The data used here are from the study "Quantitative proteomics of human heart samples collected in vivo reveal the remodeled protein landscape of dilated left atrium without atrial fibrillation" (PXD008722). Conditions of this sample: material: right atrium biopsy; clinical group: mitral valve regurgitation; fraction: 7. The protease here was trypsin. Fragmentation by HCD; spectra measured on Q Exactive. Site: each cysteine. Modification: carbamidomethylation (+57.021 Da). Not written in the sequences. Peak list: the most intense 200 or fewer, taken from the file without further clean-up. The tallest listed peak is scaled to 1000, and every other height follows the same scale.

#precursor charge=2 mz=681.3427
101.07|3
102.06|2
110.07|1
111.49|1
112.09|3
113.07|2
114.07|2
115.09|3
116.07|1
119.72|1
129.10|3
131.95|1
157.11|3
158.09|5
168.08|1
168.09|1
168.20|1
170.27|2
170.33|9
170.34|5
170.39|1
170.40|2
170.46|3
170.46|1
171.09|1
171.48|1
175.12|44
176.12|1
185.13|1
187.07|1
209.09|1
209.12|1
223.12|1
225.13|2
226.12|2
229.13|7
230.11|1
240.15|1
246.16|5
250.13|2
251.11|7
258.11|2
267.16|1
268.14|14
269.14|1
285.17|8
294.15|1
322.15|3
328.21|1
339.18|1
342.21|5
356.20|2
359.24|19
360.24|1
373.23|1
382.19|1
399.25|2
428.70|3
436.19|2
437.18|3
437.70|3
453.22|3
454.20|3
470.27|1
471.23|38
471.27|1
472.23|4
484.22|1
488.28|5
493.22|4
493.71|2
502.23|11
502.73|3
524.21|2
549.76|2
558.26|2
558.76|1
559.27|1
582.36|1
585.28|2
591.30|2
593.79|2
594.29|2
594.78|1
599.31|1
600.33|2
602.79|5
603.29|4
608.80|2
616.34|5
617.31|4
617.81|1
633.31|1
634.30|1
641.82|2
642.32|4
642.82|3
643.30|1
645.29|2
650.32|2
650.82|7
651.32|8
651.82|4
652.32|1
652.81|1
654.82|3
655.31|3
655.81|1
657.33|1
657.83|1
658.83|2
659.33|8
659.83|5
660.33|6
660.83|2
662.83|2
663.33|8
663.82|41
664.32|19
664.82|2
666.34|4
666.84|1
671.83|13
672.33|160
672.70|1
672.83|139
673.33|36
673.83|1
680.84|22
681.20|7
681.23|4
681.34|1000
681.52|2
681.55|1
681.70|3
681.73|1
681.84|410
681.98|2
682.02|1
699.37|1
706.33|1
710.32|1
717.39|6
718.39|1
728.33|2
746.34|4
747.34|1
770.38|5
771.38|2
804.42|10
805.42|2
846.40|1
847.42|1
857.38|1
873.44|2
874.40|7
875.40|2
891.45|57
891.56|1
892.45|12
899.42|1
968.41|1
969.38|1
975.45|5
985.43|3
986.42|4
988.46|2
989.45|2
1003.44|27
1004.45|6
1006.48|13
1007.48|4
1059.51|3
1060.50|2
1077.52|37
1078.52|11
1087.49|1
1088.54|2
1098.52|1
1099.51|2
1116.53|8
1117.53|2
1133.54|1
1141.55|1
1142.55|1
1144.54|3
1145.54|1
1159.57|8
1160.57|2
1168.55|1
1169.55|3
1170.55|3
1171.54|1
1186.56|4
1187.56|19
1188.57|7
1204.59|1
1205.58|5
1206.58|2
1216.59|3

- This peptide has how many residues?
  It contains 12 residues.

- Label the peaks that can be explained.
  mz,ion
681.34,precursor^2
672.33,precursor-H2O^2
672.83,precursor-H2O^2 13C
891.45,y8
175.12,y1
471.23,b4
1077.52,y10
673.33,precursor-H2O^2 13C2
1003.44,b9
359.24,y3
1187.56,b11
268.14,b2-NH3
1006.48,y9
892.45,y8 13C
502.23,b9^2
1078.52,y10 13C
804.42,y7
1159.57,a11
285.17,b2
1116.53,b10
874.40,b8
229.13,y2-NH3
1188.57,b11 13C
1004.45,b9 13C
717.39,y6
975.45,a9
158.09,y1-NH3
246.16,y2
488.28,y4
342.21,y3-NH3
616.34,y5
1007.48,y9 13C
493.22,b9-H2O^2
617.31,y11^2
472.23,b4 13C
986.42,b9-NH3
746.34,b7
112.09,imm(R-NH3)
101.07,a1
1169.55,b11-H2O
454.20,b4-NH3
1216.59,y11-NH3
437.70,b8^2
453.22,b4-H2O
502.73,b9^2 13C
1170.55,b11-H2O 13C
985.43,b9-H2O
428.70,b8-H2O^2
157.11,y1-H2O
1059.51,y10-H2O
594.29,b11^2
645.29,b6
1160.57,a11 13C
558.26,b5
1088.54,a10
356.20,b3
873.44,y8-H2O
1099.51,b10-NH3
805.42,y7 13C
1117.53,b10 13C
875.40,b8 13C
988.46,y9-H2O
608.80,y11-NH3^2
102.06,imm(E)
989.45,y9-NH3
493.71,b9-NH3^2
585.28,b11-H2O^2
258.11,int. QE
549.76,b10-H2O^2
728.33,b7-H2O
1060.50,y10-NH3
846.40,a8
267.16,b2-H2O
559.27,b5 13C
718.39,y6 13C
269.14,b2-NH3 13C
673.83,precursor-H2O^2 13C3
339.18,b3-NH3
1098.52,b10-H2O
185.13,int. LA
360.24,y3 13C
328.21,a3
230.11,int. TQ
594.78,b11^2 13C
617.81,y11^2 13C
176.12,y1 13C
857.38,b8-NH3
470.27,y4-H2O
599.31,y5-NH3
747.34,b7 13C
699.37,y6-H2O
187.07,int. AD

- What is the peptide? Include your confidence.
  * QRADSSTQELAR - 0.99